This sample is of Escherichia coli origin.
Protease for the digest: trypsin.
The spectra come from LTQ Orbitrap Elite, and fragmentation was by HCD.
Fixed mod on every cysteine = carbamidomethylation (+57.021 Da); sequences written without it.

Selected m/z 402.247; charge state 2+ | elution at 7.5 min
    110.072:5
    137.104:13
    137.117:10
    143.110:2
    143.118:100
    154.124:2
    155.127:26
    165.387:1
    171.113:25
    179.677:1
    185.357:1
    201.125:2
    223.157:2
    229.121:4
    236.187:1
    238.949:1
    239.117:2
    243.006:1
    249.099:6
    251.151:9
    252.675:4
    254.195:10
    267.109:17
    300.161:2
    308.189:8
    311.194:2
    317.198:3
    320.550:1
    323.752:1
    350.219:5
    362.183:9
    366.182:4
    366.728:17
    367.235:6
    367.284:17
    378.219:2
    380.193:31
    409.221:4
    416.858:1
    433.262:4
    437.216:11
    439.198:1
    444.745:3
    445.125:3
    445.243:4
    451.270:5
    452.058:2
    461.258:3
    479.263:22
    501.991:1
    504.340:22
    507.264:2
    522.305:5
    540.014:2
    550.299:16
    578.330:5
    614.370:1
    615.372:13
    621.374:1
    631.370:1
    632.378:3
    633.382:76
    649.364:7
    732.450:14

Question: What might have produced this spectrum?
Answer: AVEHLVK(+8) (99%)

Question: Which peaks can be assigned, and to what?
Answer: 110.072 imm(H) | 137.117 y1-H2O | 143.118 a2 | 155.127 y1 | 171.113 b2 | 201.125 int. VE-CO | 223.157 int. HL-CO | 229.121 int. VE | 236.187 y2-H2O | 239.117 int. EH-CO | 249.099 int. EH-H2O | 251.151 int. HL | 252.675 y4²⁺ | 254.195 y2 | 267.109 int. EH | 300.161 b3 | 308.189 y5-H2O²⁺ | 317.198 y5²⁺ | 350.219 int. HLV | 362.183 int. EHL-H2O | 366.182 int. VEH | 366.728 y6²⁺ | 367.235 y6²⁺ 13C | 367.284 y3 | 380.193 int. EHL | 409.221 a4 | 437.216 b4 | 479.263 int. VEHL | 504.340 y4 | 522.305 a5 | 550.299 b5 | 615.372 y5-H2O | 621.374 a6 | 633.382 y5 | 649.364 b6 | 732.450 y6

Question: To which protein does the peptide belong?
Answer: Phosphocarrier protein HPr (ptsH, P0AA06), residues 73 to 79.

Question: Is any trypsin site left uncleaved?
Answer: The peptide contains none.

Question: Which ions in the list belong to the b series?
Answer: b2, b3, b4, b5 and b6.